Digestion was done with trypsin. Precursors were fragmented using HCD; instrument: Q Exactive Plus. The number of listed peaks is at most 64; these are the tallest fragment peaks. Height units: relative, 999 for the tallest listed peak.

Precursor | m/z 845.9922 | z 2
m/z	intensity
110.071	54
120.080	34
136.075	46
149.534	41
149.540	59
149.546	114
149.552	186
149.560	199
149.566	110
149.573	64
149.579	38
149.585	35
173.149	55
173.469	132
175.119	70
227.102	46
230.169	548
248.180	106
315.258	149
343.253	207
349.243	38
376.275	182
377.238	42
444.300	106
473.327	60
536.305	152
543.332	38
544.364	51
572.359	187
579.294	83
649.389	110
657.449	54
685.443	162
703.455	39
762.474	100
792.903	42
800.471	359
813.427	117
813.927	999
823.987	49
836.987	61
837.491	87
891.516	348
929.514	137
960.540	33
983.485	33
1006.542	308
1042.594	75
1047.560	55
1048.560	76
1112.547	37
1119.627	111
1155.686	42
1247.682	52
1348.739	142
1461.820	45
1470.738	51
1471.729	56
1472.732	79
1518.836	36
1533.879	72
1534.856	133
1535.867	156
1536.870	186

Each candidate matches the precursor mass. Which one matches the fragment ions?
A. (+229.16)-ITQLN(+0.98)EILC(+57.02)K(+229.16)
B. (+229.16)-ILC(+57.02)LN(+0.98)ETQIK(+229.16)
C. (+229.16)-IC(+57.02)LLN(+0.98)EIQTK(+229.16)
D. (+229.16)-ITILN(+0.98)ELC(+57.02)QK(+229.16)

Choice A ((+229.16)-ITQLN(+0.98)EILC(+57.02)K(+229.16)). Ion matches (b and y): 17 for A, 3 for B, 3 for C and 5 for D.

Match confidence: 99%
Marked peaks:
m/z 230.169: whole tag
m/z 315.258: a1
m/z 343.253: b1
m/z 376.275: y1
m/z 444.300: b2
m/z 536.305: y2
m/z 544.364: a3
m/z 572.359: b3
m/z 649.389: y3
m/z 657.449: a4
m/z 685.443: b4
m/z 762.474: y4
m/z 800.471: b5
m/z 836.987: p-18^2+
m/z 837.491: p-18^2+ isotope
m/z 891.516: y5
m/z 929.514: b6
m/z 1006.542: y6
m/z 1042.594: b7
m/z 1119.627: y7
m/z 1155.686: b8
m/z 1247.682: y8
m/z 1348.739: y9